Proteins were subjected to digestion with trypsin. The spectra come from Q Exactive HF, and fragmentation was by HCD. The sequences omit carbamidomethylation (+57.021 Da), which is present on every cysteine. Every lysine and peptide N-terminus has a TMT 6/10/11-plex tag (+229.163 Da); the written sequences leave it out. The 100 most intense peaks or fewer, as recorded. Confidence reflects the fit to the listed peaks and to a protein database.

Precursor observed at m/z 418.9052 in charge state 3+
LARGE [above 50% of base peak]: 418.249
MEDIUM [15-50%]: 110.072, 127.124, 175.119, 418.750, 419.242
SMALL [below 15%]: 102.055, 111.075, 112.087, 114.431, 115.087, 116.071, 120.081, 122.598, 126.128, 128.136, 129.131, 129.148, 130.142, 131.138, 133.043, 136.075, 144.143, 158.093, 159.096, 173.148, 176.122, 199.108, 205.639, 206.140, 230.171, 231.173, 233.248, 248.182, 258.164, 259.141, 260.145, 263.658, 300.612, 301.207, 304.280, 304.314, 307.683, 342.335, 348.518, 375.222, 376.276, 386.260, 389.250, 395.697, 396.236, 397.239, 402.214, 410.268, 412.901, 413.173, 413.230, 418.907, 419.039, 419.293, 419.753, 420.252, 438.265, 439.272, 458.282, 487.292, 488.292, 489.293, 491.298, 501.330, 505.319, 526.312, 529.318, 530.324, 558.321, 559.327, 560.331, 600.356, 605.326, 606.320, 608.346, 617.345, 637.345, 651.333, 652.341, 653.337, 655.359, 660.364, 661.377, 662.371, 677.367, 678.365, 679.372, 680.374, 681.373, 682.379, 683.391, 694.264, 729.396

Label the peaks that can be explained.
| m/z | ion |
|---|---|
| 175.119 | y1 +R |
| 389.250 | y3 +TL |
| 526.312 | y4 +H |
| 263.658 | y4²⁺ |
| 655.359 | y5 +E |
| 458.282 | b2 +VQ(deam) |
| 529.318 | b3 +A |
| 600.356 | b4 +A |
| 729.396 | b5 +E |
| 158.093 | y1-NH3 |
| 637.345 | y5-H2O |
| 501.330 | a3 |
| 412.901 | precursor-H2O³⁺ |
| 413.230 | precursor-NH3³⁺ |
| 418.907 | precursor³⁺ |
| 102.055 | imm. E |
| 110.072 | imm. H |
| 112.087 | imm. R-NH3 |
| 230.171 | whole tag |
| 126.128 | reporter |
| 127.124 | reporter |
| 128.136 | reporter |
| 129.131 | reporter |
| 130.142 | reporter |
| 131.138 | reporter |
| 111.075 | imm. H iso1 |
| 159.096 | y1-NH3 iso1 |
| 176.122 | y1 iso1 |
| 231.173 | whole tag iso1 |
| 530.324 | b3 iso1 |

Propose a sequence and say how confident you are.
VQ(deam)AAEHTLR
How sure: 98%